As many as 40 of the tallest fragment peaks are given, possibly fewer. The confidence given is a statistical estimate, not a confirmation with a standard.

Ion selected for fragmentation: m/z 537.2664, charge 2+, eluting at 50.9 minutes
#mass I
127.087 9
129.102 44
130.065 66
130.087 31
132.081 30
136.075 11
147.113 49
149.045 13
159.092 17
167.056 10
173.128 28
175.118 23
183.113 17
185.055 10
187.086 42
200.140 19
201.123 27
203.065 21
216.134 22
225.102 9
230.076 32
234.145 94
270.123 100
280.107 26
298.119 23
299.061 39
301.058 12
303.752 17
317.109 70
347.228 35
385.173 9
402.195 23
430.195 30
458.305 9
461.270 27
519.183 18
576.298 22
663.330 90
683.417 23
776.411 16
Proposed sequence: (-17.03)-QWLSDNISK (confident, 99%)
Mods: cyclisation to pyroglutamate on the N-terminus
Molecular formula: C48H72N12O16
Error: -0.6 ppm
Intensity explained: 69%
Backbone bonds with an ion: 7 of 8
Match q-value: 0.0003
Protein match: Triosephosphate isomerase (Tpi, P29613)
Taxon: Drosophila melanogaster
Precursor neutral mass: 1072.518 Da
Stretches of unproven order: Q1-W2
Marked peaks: 270.123 a2+, 234.145 y2+, 663.330 y6+, 317.109 int SDN, 147.113 y1+, 129.102 y1-H2O+, 347.228 y3+, 230.076 int DN, 130.087 y1-NH3+, 430.195 int LSDN, 173.128 int LS-CO, 201.123 int LS, 461.270 y4+, 280.107 b2-H2O+, 298.119 b2+, 576.298 y5+, 216.134 y2-H2O+, 203.065 int SD, 159.092 immonium W, 183.113 int LS-H2O, 776.411 y7+, 185.055 int SD-H2O

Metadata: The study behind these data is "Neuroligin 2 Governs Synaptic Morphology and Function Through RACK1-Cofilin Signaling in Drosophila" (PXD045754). Taxonomy: Drosophila melanogaster. The sample: extract: affinity pull-down. Protease for the digest: trypsin. The mass spectrometer used was Q Exactive, with HCD as the fragmentation method.